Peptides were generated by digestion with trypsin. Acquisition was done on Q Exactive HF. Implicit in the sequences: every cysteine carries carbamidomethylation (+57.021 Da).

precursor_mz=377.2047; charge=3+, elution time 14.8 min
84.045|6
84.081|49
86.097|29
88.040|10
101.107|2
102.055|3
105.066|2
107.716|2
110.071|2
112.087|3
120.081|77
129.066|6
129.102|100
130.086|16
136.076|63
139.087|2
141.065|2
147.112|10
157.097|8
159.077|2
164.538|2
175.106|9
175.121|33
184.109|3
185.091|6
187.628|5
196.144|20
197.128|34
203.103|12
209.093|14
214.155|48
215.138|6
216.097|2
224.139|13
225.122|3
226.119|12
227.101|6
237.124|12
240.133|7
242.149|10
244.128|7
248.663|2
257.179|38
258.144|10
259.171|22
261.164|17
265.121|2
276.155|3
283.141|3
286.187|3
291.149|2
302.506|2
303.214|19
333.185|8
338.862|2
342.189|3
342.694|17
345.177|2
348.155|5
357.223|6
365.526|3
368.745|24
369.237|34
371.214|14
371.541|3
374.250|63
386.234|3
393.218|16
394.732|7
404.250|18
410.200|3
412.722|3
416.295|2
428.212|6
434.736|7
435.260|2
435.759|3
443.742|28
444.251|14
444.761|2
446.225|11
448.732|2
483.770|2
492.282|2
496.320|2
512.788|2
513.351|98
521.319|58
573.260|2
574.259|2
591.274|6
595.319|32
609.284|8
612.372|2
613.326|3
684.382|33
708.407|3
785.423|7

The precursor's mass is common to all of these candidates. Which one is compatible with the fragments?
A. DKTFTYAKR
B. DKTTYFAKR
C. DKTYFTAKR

B (DKTTYFAKR).

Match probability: 99%
Fragment assignments:
- 175.121: y1
- 303.214: y2
- 374.250: y3
- 187.628: y3++
- 521.319: y4
- 261.164: y4++
- 684.382: y5
- 342.694: y5++
- 785.423: y6
- 393.218: y6++
- 443.742: y7++
- 338.862: y8+++
- 244.128: b2
- 345.177: b3
- 446.225: b4
- 609.284: b5
- 286.187: y2-NH3
- 357.223: y3-NH3
- 434.736: y7-H2O++
- 226.119: b2-H2O
- 227.101: b2-NH3
- 428.212: b4-H2O
- 591.274: b5-H2O
- 88.040: a1
- 84.081: immonium K-NH3
- 101.107: immonium K
- 112.087: immonium R-NH3
- 120.081: immonium F
- 136.076: immonium Y